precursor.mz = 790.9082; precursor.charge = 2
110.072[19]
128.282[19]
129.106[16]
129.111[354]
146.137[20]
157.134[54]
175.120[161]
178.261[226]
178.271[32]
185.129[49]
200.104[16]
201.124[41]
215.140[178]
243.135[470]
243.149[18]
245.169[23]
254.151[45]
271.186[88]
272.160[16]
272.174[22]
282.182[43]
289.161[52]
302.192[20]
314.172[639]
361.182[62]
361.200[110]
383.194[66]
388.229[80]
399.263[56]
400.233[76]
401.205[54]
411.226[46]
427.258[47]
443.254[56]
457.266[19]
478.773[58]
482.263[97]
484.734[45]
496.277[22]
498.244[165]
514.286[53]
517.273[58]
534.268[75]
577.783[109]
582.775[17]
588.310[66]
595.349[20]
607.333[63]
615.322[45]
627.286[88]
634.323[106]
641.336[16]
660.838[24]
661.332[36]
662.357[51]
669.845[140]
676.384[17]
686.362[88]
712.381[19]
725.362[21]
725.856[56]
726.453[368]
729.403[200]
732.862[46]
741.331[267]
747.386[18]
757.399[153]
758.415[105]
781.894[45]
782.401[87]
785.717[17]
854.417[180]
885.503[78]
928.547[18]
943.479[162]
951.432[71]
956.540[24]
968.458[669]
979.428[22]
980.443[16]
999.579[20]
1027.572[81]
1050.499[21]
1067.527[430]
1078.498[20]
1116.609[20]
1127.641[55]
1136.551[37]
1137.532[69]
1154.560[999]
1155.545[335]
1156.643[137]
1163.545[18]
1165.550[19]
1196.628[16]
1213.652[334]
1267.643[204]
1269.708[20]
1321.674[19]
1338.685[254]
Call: LEALSVNLNEHGER
Confidence in the match: confident, 99%
Calculated monoisotopic mass: 1579.7954 Da; Error: +4.1 ppm; Matched intensity: 58%; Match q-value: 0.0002; Order not fixed by the main ion series: L1-E2, G12-E13
Matched peaks:
1154.560,y10+
968.458,y8+
314.172,b3+
243.135,b2+
1067.527,y9+
741.331,y6+
1338.685,y12+
1267.643,y11+
854.417,y7+
215.140,a2+
498.244,y4+
175.120,y1+
669.845,y12++
577.783,y10++
634.323,y11++
627.286,y5+
782.401,p-NH3++
534.268,y9++
951.432,y8-NH3+
1137.532,y10-NH3+
361.182,y3+
399.263,a4+
725.856,y13-NH3++
157.134,internal-AL-CO
401.205,internal-EALS
514.286,b5+
185.129,internal-AL
427.258,b4+
254.151,internal-ALS-H2O
484.734,y8++
201.124,internal-LS
1136.551,y10-H2O+
661.332,y12-NH3++
660.838,y12-H2O++
496.277,b5-H2O+
1050.499,y9-NH3+
725.362,y13-H2O++
595.349,b6-H2O+
110.072,immonium H
272.160,internal-ALS

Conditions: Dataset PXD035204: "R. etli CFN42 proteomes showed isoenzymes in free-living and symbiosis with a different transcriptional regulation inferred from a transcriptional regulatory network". Taxonomy: Rhizobium etli CFN 42. Experimental condition: strain: CFN42; material: bacteroids from root nodules; setting: symbiosis with Phaseolus vulgaris; time: 18 days post-inoculation. Cleavage enzyme: trypsin. Setup: LTQ, HCD.